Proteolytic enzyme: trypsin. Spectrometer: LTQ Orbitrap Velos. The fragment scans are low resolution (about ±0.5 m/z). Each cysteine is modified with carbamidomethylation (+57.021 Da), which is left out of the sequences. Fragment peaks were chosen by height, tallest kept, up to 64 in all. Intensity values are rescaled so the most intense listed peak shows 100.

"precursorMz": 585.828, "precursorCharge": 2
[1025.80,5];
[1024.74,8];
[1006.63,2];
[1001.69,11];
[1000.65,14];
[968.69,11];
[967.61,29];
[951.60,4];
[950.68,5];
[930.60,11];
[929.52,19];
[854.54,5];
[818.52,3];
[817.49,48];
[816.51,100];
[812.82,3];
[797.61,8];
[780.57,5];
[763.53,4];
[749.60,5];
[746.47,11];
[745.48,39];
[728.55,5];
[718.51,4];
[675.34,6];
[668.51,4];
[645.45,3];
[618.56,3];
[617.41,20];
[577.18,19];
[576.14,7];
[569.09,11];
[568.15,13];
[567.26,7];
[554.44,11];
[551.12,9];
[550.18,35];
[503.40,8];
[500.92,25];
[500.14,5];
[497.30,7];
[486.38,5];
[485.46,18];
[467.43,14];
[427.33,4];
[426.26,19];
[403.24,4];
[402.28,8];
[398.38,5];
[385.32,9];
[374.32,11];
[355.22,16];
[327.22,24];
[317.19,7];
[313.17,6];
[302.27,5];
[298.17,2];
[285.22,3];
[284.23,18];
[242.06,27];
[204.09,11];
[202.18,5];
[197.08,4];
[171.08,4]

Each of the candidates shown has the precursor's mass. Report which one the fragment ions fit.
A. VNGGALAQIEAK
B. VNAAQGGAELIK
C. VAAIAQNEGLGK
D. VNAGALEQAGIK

Chosen: C (VAAIAQNEGLGK). The matched b and y ions number 1 for A, 2 for B, 20 for C and 5 for D.

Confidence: 99%
Matched peaks:
171.08: b2+
204.09: y2+
317.19: y3+
327.22: a4+
355.22: b4+
374.32: y4+
398.38: a5+
426.26: b5+
427.33: b5+ isotope
500.92: y10++
503.40: y5+
554.44: b6+
577.18: parent-H2O++
617.41: y6+
618.56: y6+ isotope
668.51: b7+
745.48: y7+
746.47: y7+ isotope
780.57: b8-NH3+
797.61: b8+
816.51: y8+
817.49: y8+ isotope
854.54: b9+
929.52: y9+
930.60: y9+ isotope
950.68: b10-NH3+
951.60: b10-NH3+ isotope
967.61: b10+
968.69: b10+ isotope
1000.65: y10+
1001.69: y10+ isotope
1006.63: b11-H2O+
1024.74: b11+
1025.80: b11+ isotope